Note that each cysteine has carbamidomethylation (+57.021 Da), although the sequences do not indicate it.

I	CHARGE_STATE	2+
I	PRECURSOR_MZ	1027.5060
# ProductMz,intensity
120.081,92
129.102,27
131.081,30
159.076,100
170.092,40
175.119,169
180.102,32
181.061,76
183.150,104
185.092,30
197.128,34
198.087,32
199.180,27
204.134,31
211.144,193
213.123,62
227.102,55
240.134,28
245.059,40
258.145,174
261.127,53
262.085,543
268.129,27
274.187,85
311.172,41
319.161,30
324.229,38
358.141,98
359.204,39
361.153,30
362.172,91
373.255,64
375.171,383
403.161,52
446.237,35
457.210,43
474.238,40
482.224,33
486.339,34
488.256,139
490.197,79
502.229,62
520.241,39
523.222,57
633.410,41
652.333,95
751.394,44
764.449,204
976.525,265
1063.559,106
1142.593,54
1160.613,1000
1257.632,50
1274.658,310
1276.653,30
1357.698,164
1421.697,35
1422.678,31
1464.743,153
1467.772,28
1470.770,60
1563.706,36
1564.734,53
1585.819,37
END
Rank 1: SAVFDLM(ox)NPSPDMFLVVR (prob. 99%)
PTMs: oxidation on M7
Elemental formula: C92H144N22O27S2
Monoisotopic mass: 2053.0013 Da
Mass error: -1.9 ppm
Share of listed intensity explained: 70%
Measured neutral mass: 2052.997 Da
Residues whose order the peaks leave open: S1-A2, F4-D5, P11-D12
Fragment matches: 120.081 [F immonium], 131.081 [a2], 159.076 [b2], 175.119 [y1], 185.092 [internal PS], 240.134 [b3-18], 258.145 [b3], 261.127 [internal LM(ox)], 262.085 [internal M(ox)N], 274.187 [y2], 362.172 [internal VFD], 373.255 [y3], 375.171 [internal LM(ox)N], 486.339 [y4], 490.197 [internal DLM(ox)N], 502.229 [b5-18], 520.241 [b5], 523.222 [internal FDLM(ox)], 633.410 [y5], 764.449 [y6], 976.525 [y8], 1063.559 [y9], 1142.593 [y10-18], 1160.613 [y10], 1257.632 [y11-17], 1274.658 [y11], 1357.698 [y12-64], 1421.697 [y12], 1470.770 [y13-64]

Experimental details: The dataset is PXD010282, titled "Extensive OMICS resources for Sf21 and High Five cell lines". Organisms in this study: Spodoptera frugiperda and Trichoplusia ni. Experimental condition: strain: Sf21; material: cells; extract: tryptic peptides, high pH reversed-phase prefractionated; method: MaxQuant Andromeda peak list, HCD FTMS. The protease used was trypsin. Where isotope peaks gave a fragment's charge, it was converted to its singly charged m/z.